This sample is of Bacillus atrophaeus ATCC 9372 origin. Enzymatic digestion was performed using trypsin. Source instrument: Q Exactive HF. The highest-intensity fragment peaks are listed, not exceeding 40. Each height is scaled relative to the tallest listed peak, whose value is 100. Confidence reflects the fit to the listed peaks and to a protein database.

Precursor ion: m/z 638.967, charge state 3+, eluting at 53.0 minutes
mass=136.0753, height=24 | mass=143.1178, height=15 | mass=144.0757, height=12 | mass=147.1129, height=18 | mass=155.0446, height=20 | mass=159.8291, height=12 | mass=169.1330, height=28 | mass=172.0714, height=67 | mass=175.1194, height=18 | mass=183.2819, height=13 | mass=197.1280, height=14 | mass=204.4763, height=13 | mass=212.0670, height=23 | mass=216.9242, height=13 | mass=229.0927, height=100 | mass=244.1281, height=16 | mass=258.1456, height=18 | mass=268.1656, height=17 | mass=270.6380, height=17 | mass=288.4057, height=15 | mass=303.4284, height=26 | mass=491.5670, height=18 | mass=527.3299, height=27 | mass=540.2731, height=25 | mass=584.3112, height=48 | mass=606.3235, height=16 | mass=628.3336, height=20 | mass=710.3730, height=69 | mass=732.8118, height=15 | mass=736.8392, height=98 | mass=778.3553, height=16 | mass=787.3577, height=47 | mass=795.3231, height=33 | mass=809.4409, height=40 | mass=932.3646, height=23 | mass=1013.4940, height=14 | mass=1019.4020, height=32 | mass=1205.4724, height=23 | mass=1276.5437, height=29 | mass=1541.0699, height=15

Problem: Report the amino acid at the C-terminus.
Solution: Lysine, written K.

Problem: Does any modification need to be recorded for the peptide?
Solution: The answer is no.

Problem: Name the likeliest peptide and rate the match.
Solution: {"NGGITPVASVSHGMSDEEK": "99%"}

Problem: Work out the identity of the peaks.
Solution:
144.0757: a2
147.1129: y1
155.0446: b2-NH3
169.1330: internal-PV-CO
172.0714: b2
197.1280: internal-PV
212.0670: b3-NH3
229.0927: b3
258.1456: y2-H2O
268.1656: internal-PVA
540.2731: b6
710.3730: b8
736.8392: y14++
778.3553: y15-H2O++
787.3577: y15++
795.3231: y7
932.3646: y8
1019.4020: y9
1276.5437: y12

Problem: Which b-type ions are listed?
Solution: b2, b3, b6 and b8.